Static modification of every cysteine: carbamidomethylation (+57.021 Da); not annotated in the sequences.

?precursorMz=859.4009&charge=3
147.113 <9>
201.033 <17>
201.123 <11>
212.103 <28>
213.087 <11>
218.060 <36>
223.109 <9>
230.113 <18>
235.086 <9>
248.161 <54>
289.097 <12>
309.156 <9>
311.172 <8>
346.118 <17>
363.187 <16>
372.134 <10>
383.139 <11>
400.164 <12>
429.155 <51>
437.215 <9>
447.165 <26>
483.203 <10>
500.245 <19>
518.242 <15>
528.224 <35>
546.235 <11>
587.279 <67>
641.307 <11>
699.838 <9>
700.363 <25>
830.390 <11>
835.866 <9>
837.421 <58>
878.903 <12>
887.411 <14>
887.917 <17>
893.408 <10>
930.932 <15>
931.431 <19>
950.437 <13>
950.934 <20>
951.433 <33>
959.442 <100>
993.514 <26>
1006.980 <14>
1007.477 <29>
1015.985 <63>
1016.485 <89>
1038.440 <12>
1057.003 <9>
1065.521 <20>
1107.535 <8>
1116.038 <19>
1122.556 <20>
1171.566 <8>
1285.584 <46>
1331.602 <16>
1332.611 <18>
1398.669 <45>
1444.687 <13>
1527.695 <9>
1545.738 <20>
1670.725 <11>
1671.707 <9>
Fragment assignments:
mz,ion
959.442,y17 2+
1016.485,y18 2+ isotope
587.279,y5
1015.985,y18 2+
837.421,y7
248.161,y2
429.155,b4-H2O
1285.584,y11
1398.669,y12
218.060,b2
528.224,b5-H2O
951.433,y17-NH3 2+ isotope
1007.477,y18-NH3 2+
212.103,int(QT-H2O)
447.165,b4
993.514,y9
700.363,y6
1065.521,y19 2+
1122.556,y10
950.934,y17-NH3 2+
1545.738,y13
931.431,y16 2+ isotope
500.245,y4
1116.038,y20 2+
230.113,int(QT)
346.118,b3
887.917,y15 2+ isotope
363.187,y3
930.932,y16 2+
518.242,a5
887.411,y15 2+
1006.980,y18-H2O 2+
950.437,y17-H2O 2+
289.097,int(CQ)
878.903,y15-NH3 2+
546.235,b5
201.123,int(TV)
641.307,b6-H2O
830.390,y14 2+
147.113,y1
1057.003,y19-NH3 2+
699.838,y12 2+
1107.535,y20-NH3 2+
1171.566,y21-NH3 2+
Best candidate: GCQTVIGSNNFLM(diox)EGVHISHDTK
Conf.: 90%
Close rivals: nothing close
Modifications: dioxidation on M13 | Chemical formula: C107H170N32O38S2 | Matched intensity: 84% | Cleavages seen: 20 of 22 | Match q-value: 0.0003 | Measured neutral mass: 2575.181 Da

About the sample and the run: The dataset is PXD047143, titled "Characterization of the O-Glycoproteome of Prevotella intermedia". Sample origin: Prevotella intermedia ATCC 25611 = DSM 20706. Conditions of this sample: strain: ATCC 25611. Digestion: trypsin. Acquired on Orbitrap Fusion Lumos.